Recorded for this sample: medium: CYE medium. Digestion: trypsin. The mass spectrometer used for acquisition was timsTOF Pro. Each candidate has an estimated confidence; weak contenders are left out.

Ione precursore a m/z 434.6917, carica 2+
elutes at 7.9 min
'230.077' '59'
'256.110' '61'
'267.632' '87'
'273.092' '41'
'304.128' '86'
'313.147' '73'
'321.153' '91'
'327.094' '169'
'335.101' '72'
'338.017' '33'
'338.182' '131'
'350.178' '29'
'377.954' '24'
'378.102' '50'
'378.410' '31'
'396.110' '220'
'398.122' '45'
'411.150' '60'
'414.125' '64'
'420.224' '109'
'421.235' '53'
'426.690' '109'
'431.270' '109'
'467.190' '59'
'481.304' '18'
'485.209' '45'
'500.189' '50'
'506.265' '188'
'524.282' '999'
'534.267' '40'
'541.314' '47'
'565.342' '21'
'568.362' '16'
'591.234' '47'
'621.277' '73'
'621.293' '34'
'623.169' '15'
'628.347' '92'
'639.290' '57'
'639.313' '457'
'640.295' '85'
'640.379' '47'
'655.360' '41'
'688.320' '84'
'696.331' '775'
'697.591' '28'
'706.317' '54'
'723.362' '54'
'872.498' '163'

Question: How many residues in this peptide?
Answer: The peptide has 8 residues.

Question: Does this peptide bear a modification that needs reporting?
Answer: No modifications to list.

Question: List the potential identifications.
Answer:
1. GDGDSVYR 99%

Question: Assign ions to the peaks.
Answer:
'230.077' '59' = b3
'256.110' '61' = n/a
'267.632' '87' = n/a
'273.092' '41' = n/a
'304.128' '86' = n/a
'313.147' '73' = n/a
'321.153' '91' = y2-NH3
'327.094' '169' = b4-H2O
'335.101' '72' = n/a
'338.017' '33' = n/a
'338.182' '131' = y2
'350.178' '29' = n/a
'377.954' '24' = n/a
'378.102' '50' = n/a
'378.410' '31' = n/a
'396.110' '220' = n/a
'398.122' '45' = n/a
'411.150' '60' = n/a
'414.125' '64' = b5-H2O
'420.224' '109' = y3-NH3
'421.235' '53' = n/a
'426.690' '109' = n/a
'431.270' '109' = n/a
'467.190' '59' = n/a
'481.304' '18' = n/a
'485.209' '45' = n/a
'500.189' '50' = n/a
'506.265' '188' = n/a
'524.282' '999' = y4
'534.267' '40' = n/a
'541.314' '47' = n/a
'565.342' '21' = n/a
'568.362' '16' = n/a
'591.234' '47' = n/a
'621.277' '73' = n/a
'621.293' '34' = y5-H2O
'623.169' '15' = n/a
'628.347' '92' = n/a
'639.290' '57' = n/a
'639.313' '457' = y5
'640.295' '85' = n/a
'640.379' '47' = n/a
'655.360' '41' = n/a
'688.320' '84' = n/a
'696.331' '775' = y6
'697.591' '28' = n/a
'706.317' '54' = n/a
'723.362' '54' = n/a
'872.498' '163' = n/a